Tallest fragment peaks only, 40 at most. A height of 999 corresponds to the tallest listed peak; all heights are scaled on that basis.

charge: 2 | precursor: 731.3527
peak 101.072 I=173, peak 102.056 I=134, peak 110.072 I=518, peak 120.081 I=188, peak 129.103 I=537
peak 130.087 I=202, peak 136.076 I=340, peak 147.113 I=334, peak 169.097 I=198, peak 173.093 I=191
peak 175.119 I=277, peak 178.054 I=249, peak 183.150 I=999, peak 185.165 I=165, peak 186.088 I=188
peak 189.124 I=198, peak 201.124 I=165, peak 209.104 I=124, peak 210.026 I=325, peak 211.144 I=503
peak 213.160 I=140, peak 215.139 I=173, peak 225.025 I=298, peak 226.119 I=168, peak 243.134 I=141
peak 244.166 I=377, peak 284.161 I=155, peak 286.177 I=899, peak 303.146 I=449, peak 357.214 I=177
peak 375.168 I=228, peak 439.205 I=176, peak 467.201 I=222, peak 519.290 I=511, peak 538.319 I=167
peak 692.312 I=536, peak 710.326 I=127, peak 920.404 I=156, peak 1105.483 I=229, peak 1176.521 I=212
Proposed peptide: ANSGHPGAPMGQAPIG (0.90)
Mods: none | Theoretical neutral mass: 1460.6830 Da | Share of listed intensity explained: 33% | Backbone bonds with an ion: 7 of 15 | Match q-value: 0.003 | Precursor neutral mass: 1460.691 Da | Cleavage: one end was not made by the enzyme | Stretches of unproven order: A1-N2, S3-H5, P6-A8, P9-M10, G11-Q12, I15-G16
Interpreted peaks:
imm Q	101.07
imm H	110.07
b2	186.09
y2	189.12
int(PGA)	226.12
y3	286.18
y4	357.21
a5	439.21
b5	467.20
b8	692.31
b10	920.40
b12	1105.48
b13	1176.52

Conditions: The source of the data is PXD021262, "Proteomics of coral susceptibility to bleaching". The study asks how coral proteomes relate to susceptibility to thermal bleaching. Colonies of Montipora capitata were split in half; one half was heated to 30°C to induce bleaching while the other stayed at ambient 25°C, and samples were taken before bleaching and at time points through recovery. Digestion enzyme: trypsin. Spectra were acquired by HCD fragmentation; the instrument was Q Exactive.